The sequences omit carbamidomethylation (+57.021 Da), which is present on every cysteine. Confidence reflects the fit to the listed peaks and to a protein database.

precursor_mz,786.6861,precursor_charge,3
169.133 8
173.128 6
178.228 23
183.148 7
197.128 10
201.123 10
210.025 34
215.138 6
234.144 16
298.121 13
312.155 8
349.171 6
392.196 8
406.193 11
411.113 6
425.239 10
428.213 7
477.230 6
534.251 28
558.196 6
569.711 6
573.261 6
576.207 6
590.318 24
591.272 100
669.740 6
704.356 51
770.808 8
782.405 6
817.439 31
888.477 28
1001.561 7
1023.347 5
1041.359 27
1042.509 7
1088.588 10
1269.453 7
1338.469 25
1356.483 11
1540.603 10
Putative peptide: GSASSGM[+15.9949]SGGMDPMSLALLGGAGN[+0.9840]SK selected as M+1
Est. probability: 0.80
Neutral mass: 2357.036 Da (M+1 peak)
Ion assignments: {"int SL-CO": 173.128, "int SL": 201.123, "y2": 234.144, "y3": 349.171, "y4": 406.193, "y5": 477.230, "y6": 534.251, "y7-H2O": 573.261, "b7-H2O": 576.207, "y7": 591.272, "y8": 704.356, "y9": 817.439, "y10": 888.477, "y11": 1001.561, "b12-H2O": 1023.347, "b12": 1041.359, "y12": 1088.588, "b14": 1269.453, "b15-H2O": 1338.469, "b15": 1356.483, "b17": 1540.603}

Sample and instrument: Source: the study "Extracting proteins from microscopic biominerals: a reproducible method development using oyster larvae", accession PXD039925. Species sampled: Magallana hongkongensis. Recorded for this sample: material: larval shell; time: larva. For digestion, trypsin was used. Spectra were recorded on Orbitrap Fusion Lumos using HCD fragmentation.